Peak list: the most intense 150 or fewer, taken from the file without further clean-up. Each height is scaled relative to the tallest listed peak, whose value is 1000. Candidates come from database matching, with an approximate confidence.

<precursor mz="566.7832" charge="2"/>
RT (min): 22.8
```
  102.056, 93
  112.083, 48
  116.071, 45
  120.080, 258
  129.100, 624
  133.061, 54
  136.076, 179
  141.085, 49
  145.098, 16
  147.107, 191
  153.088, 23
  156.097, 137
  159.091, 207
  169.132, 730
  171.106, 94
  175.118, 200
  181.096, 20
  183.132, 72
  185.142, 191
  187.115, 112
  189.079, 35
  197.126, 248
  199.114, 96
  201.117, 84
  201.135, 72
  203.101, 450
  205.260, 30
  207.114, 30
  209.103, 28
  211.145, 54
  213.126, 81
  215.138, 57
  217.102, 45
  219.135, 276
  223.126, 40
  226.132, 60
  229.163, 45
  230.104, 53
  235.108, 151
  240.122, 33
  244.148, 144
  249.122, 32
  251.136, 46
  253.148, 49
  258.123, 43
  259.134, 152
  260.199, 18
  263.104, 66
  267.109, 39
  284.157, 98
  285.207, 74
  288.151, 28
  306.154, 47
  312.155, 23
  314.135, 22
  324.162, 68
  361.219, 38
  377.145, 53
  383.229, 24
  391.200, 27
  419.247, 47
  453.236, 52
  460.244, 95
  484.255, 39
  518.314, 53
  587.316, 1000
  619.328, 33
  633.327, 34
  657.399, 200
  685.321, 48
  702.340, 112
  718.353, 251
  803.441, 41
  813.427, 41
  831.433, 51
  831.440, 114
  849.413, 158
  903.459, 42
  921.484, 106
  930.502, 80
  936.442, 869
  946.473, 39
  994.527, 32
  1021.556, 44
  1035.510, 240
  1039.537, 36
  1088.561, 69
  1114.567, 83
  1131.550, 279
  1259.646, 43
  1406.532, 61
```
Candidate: PVSFDPESVR
Chance of being right: 99%
Other possibilities: nothing close
Molecular formula: C50H77N13O17
Theoretical neutral mass: 1131.5560 Da
Stretches of unproven order: P6-E7, S8-V9
Ions assigned:
  175.118 y1
  361.219 y3
  587.316 y5
  702.340 y6
  849.413 y7
  936.442 y8
  1035.510 y9
  197.126 b2
  284.157 b3
  685.321 y6-NH3
  169.132 a2
  314.135 internal PES
  102.056 imm E
  120.080 imm F

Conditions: Protease: trypsin.